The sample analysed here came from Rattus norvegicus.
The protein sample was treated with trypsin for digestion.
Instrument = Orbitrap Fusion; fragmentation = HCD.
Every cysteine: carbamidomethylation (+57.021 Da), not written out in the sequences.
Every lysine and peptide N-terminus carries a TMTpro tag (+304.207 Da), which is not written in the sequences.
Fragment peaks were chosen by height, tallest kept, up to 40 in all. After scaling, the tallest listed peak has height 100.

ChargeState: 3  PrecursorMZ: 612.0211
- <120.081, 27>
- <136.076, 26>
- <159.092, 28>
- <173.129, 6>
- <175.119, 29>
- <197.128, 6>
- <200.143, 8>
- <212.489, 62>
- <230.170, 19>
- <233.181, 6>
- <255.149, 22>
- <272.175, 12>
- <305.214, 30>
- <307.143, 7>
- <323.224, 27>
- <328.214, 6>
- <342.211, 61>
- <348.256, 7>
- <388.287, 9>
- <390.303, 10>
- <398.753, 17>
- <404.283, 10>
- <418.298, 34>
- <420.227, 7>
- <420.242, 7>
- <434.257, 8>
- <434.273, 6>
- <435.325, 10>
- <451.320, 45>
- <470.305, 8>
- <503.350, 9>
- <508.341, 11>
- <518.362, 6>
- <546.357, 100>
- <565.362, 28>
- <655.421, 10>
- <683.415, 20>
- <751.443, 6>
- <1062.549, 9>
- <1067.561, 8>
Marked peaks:
451.320,y1 +K
508.341,y2 +G
565.362,y3 +G
751.443,y4 +W
418.298,b1 +L
546.357,b2 +Q
683.415,b3 +H
342.211,b3++
398.753,b4++ +L
434.273,b5++ +A
390.303,a1
518.362,a2
655.421,a3
159.092,imm W
305.214,tag ion
Top hit: LQHLAESWGGK
Probability: 99%
Mods: only the fixed ones; Formula: C71[13C]14H134N18[15N]4O22; Bonds covered: 9 of 10; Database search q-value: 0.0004; Taxon: Rattus norvegicus